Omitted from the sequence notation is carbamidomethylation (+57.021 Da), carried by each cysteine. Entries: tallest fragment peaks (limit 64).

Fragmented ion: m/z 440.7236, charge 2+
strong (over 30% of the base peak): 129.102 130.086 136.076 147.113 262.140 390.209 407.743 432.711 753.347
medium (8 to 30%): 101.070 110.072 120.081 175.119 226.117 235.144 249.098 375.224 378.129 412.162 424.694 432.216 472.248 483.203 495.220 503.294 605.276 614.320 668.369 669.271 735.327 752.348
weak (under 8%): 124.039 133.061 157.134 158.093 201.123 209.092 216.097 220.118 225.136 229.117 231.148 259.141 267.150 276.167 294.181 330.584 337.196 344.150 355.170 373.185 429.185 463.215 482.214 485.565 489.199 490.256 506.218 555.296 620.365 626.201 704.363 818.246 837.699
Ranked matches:
1) KFDDIDK | 99%
Modifications: none
Formula: C39H61N9O14
Monoisotopic mass: 879.4338 Da
Precursor mass error: -1.3 ppm
Bonds covered: 6 of 6
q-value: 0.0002
Observed mass: 879.433 Da
Order taken from the database: none
Annotated peaks:
120.081: imm. F
129.102: y1-H2O
130.086: y1-NH3
147.113: y1
259.141: b2-NH3
262.140: y2
276.167: b2
373.185: b3-H2O
375.224: y3
378.129: int FDD
432.216: p-NH3++
472.248: y4-H2O
489.199: b4-NH3
490.256: y4
506.218: b4
605.276: y5
735.327: y6-NH3
752.348: y6

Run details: The analysed material came from Drosophila melanogaster. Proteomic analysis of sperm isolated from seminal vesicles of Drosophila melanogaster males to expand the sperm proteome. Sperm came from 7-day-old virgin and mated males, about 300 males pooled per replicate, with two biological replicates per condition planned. Conditions of this sample: strain: w1118; material: sperm from seminal vesicles; time: 7 days old; medium: cornmeal medium. Proteins were proteolysed with trypsin. Run on Q Exactive.